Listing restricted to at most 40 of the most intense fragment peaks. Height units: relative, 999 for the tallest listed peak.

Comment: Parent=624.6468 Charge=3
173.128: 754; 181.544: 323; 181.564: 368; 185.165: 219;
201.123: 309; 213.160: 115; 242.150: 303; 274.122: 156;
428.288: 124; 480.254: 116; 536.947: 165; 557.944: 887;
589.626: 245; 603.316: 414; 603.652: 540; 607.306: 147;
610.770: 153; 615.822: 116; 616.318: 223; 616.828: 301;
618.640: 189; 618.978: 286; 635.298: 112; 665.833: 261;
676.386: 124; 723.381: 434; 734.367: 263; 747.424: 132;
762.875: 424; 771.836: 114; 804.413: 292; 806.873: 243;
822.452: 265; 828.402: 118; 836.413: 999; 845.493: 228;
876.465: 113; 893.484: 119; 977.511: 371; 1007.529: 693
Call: SIFGHSM[+15.9949]GGHGALIC[+57.0215]ALK
Match confidence: 85%
Could also be: none
Backbone bonds with an ion: 6 of 17; Protein match: S-formylglutathione hydrolase (Esd, Q9R0P3); Protein positions: 144-161; Measured neutral mass: 1870.919 Da; Termini: one end was not made by the enzyme
Assigned peaks: 836.413 (y16^2), 557.944 (y16^3), 173.128 (a2), 603.652 (prec-64^3 isotope), 762.875 (y15^2), 603.316 (prec-64^3), 201.123 (b2), 242.150 (int GAL), 804.413 (y16-64^2), 618.978 (prec-17^3), 734.367 (y14^2), 665.833 (y13^2), 806.873 (b16^2), 845.493 (y8), 618.640 (prec-18^3)

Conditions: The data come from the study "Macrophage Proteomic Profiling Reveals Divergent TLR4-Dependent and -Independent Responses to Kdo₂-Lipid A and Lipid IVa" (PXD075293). Organism: Mus musculus. Sample conditions: strain: immortalized bone-marrow-derived macrophages (iBMDM); material: cells; genotype: wild type; treatment: Pam3CSK4 priming then transfected Kdo2-lipid A (double stimulation); time: 6 h priming then 24 h transfection. The peptides result from digestion with trypsin. Instrument: LTQ Orbitrap Elite (fragmentation by HCD).